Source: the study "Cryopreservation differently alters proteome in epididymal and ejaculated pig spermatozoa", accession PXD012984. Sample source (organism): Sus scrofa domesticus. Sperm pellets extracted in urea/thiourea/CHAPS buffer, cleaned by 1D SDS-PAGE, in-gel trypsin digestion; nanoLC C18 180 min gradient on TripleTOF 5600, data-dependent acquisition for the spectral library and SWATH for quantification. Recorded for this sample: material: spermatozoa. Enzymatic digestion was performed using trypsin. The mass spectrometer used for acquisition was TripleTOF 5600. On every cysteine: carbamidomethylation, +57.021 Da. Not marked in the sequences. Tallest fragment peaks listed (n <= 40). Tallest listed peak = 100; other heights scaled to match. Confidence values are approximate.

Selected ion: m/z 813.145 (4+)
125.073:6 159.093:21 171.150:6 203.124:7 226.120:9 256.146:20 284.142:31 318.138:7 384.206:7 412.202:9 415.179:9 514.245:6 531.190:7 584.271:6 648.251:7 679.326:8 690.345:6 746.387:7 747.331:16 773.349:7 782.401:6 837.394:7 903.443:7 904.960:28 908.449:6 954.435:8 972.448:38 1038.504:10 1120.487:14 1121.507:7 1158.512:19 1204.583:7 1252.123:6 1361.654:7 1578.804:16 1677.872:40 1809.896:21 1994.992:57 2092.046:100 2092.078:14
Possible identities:
* VVGGM(+15.99)SAEPGAWPWMVSLQIFMYHNNRR [90%]
Modified residues: oxidation on M5; Formula: C146H217N41O38S3; Theoretical neutral mass: 3248.5470 Da; Intensity explained: 70%; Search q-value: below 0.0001; Neutral mass: 3248.551 Da
Fragment matches: 159.093 is Imm-W, 171.150 is a2, 226.120 is int. PGA, 256.146 is int. WP-CO, 284.142 is int. WP, 412.202 is int. PGAW, 415.179 is int. PWM, 746.387 is y11^2+, 747.331 is b8, 904.960 is y14^2+, 908.449 is b11-CH4SO, 954.435 is b11-H2O, 972.448 is b11, 1252.123 is y20^2+, 1361.654 is y10-NH3, 1578.804 is y12, 1677.872 is y13, 1994.992 is y15, 2092.046 is y16